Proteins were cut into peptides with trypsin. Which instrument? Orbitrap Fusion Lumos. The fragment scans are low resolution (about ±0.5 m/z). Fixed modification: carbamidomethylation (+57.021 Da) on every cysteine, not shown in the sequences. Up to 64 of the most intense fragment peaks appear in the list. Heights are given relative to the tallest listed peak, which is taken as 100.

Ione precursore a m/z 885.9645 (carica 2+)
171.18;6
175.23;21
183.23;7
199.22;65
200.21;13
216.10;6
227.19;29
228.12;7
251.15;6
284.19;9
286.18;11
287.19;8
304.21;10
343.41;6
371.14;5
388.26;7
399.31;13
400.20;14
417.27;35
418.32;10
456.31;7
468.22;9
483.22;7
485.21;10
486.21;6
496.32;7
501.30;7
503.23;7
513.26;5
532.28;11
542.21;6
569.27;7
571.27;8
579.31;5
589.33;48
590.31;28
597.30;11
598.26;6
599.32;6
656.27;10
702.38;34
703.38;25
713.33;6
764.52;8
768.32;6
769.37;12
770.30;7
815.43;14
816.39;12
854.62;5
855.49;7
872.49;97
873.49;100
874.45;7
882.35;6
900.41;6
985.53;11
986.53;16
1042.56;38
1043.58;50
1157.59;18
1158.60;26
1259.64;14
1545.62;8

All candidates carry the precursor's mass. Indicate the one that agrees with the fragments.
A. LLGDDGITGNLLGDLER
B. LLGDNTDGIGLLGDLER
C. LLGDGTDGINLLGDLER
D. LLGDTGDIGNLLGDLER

B fits best.

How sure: 0.99
Fragment assignments: y8 872.49; a2 199.22; y5 589.33; y10 1042.56; y3 417.27; y6 702.38; b2 227.19; y1 175.23; y11 1157.59; y3-NH3 400.20; y7 815.43; b4 399.31; b8-NH3 769.37; b6-NH3 597.30; y4 532.28; y2-H2O 286.18; y9 985.53; y3 isotope 418.32; y2 304.21; a5 485.21; b3 284.19; y5-H2O 571.27; b5-NH3 496.32; y8-NH3 855.49; b8-NH3 isotope 770.30; b9-NH3 882.35; b8-H2O 768.32; y8-H2O 854.62; y11++ 579.31; b5 513.26; a4 371.14